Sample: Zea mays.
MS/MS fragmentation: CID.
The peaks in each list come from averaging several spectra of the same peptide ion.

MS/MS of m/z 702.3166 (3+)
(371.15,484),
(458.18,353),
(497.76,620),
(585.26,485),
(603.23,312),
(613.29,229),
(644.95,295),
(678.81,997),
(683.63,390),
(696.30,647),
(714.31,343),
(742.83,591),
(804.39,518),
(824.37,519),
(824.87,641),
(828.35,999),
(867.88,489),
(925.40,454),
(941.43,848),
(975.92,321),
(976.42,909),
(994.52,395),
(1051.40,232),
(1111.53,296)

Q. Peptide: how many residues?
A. Its length is 19 residues.

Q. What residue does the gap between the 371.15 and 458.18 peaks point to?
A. A difference of 87.03 is observed; it matches serine (S), residue mass 87.03.

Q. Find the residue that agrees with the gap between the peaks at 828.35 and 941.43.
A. The gap equals 113.08 and corresponds to leucine or isoleucine (L/I), which has a residue mass of 113.08.

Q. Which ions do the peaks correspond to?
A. 585.26 = y5; 714.31 = y6 +E; 828.35 = y7 +N; 941.43 = y8 +I; 1111.53 = y10 +GI; 613.29 = y11^2 +N; 678.81 = y12^2 +M; 742.83 = y13^2 +Q; 824.37 = y14^2 +Y; 867.88 = y15^2 +S; 925.40 = y16^2 +D; 975.92 = y17^2 +T; 371.15 = b4; 458.18 = b5 +S; 1051.40 = b10; 603.23 = b6-H2O; 696.30 = p-H2O^3; 824.87 = y14^2 iso1

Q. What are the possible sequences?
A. GPTDSYQMNGIINETHN[+0.9840]GR, confident, 99%

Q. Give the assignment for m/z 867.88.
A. m/z 867.88 is labelled y15^2, which refers to the last 15 residues (SYQMNGIINETHNGR), charge 2+.

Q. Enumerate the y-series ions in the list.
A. y5, y6, y7, y8, y10, y11, y12, y13, y14, y15, y16 and y17.